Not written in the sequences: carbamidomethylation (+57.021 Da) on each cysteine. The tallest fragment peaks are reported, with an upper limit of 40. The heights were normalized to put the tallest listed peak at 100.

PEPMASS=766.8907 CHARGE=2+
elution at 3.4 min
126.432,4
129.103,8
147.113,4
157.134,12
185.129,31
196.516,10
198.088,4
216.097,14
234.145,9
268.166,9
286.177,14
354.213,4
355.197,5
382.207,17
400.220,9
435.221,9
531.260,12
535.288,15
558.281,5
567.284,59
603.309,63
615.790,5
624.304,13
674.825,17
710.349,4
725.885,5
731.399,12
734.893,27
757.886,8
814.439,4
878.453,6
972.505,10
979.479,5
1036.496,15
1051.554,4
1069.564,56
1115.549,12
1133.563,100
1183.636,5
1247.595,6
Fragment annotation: {"y1 +K": 147.113, "y2 +S": 234.145, "y5 +GGS": 435.221, "y7 +PA": 603.309, "y8 +K": 731.399, "y9 +M[Oxidation]": 878.453, "y10 +T": 979.479, "y11 +G": 1036.496, "y12 +P": 1133.563, "y12++": 567.284, "y13 +N": 1247.595, "y13++": 624.304, "y14++ +T": 674.825, "y15++ +A": 710.349, "b2 +LA": 185.129, "b3 +T": 286.177, "b4 +N": 400.220, "y1-H2O": 129.103, "y9-CH4SO": 814.439, "y11-CH4SO": 972.505, "y12-CH4SO": 1069.564, "y12-H2O": 1115.549, "y12-CH4SO++": 535.288, "y12-H2O++": 558.281, "y13-NH3++": 615.790, "b3-H2O": 268.166, "b4-H2O": 382.207, "a2": 157.134, "precursor-CH4SO++": 734.893, "precursor-H2O++": 757.886, "int(TN-H2O)": 198.088, "int(TN)": 216.097, "int(KPAG)": 354.213, "int(PGTM[Oxidation]K)": 531.260}
Suggested sequence: LATNPGTM[Oxidation]KPAGGSSK
P(correct): 0.99
Modified residues: oxidation on M8
Explained intensity: 95%
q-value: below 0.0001
Taxon: Sordaria macrospora
Order not shown by the fragments: P10-A11, G12-S14

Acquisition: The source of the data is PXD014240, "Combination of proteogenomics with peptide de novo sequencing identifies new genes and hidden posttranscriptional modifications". The sample under study is from Sordaria macrospora. Sample details: strain: R19027 (wild type); genotype: wild type; genome: PRJNA391581; material: mycelium; time: 7 days; medium: BMM liquid medium; method: trypsin digestion, pH 8. Digested with trypsin.